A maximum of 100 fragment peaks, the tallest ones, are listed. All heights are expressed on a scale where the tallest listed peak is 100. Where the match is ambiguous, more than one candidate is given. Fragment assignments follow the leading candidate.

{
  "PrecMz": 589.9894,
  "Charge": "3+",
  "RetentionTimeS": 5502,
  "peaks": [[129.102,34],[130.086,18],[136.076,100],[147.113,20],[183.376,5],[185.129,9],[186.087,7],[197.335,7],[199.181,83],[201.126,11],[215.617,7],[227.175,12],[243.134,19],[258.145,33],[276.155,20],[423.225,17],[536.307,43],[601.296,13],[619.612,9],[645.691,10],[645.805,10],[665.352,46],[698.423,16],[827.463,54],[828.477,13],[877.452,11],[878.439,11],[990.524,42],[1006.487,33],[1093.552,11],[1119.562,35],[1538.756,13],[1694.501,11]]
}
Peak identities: 147.113 -> y1 +K, 276.155 -> y2 +E, 423.225 -> y3 +F, 536.307 -> y4 +L, 665.352 -> y5 +E, 227.175 -> b2 +IL, 698.423 -> b6, 827.463 -> b7 +E, 990.524 -> b8 +Y, 129.102 -> y1-H2O, 130.086 -> y1-NH3, 258.145 -> y2-H2O, 199.181 -> a2, 243.134 -> internal-LE, 136.076 -> Y immonium
Suggested sequence: ILSRLDEYLELFEK
Probability correct: 99%
Monoisotopic mass: 1766.9455 Da
Precursor error: +0.5 ppm
Share of listed intensity explained: 71%
Backbone bonds with an ion: 9 of 13
Residues the ladder does not order: S3-D6

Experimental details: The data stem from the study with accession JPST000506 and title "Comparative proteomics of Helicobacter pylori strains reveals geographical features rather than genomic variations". The sample: organism: Helicobacter pylori. Proteolysis: trypsin.